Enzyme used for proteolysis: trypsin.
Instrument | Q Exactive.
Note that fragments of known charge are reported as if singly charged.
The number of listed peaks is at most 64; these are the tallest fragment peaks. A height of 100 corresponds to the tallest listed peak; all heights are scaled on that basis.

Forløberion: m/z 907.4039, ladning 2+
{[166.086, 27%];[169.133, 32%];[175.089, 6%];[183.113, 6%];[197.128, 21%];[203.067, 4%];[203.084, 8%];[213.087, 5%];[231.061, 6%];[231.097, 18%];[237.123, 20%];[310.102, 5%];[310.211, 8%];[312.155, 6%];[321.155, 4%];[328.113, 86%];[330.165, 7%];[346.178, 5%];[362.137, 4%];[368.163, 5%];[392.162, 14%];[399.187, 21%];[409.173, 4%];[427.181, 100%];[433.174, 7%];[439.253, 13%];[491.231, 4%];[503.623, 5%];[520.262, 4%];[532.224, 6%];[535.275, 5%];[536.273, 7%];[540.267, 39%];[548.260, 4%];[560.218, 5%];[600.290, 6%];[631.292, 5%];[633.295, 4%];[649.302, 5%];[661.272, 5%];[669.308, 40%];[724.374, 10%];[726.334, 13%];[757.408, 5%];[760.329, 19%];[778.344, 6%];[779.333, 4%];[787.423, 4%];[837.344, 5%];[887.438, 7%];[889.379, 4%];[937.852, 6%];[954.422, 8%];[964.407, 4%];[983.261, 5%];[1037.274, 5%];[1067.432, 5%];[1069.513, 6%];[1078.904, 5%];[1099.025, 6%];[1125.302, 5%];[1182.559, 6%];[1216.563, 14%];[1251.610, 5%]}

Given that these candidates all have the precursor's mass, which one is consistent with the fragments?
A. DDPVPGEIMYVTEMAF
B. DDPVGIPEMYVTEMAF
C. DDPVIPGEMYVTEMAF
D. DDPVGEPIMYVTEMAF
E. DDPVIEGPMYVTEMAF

E
Matched b and y ions stand at 8 for A, 8 for B, 9 for C, 8 for D and 11 for E.

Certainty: near certain
Matched peaks: y1 at 166.086, internal-PV-CO at 169.133, internal-MA-CO at 175.089, internal-PV at 197.128, a2 at 203.067, internal-MA at 203.084, internal-DP at 213.087, b2 at 231.061, internal-TE at 231.097, y2 at 237.123, b3-H2O at 310.102, internal-PVI at 310.211, internal-DPV at 312.155, b3 at 328.113, internal-VTE at 330.165, internal-TEM at 362.137, y3 at 368.163, internal-PMY at 392.162, a4 at 399.187, b4-H2O at 409.173, b4 at 427.181, internal-TEMA at 433.174, internal-PVIE at 439.253, internal-PMYV at 491.231, b5 at 540.267, b6 at 669.308, b7 at 726.334, b9 at 954.422, b11 at 1216.563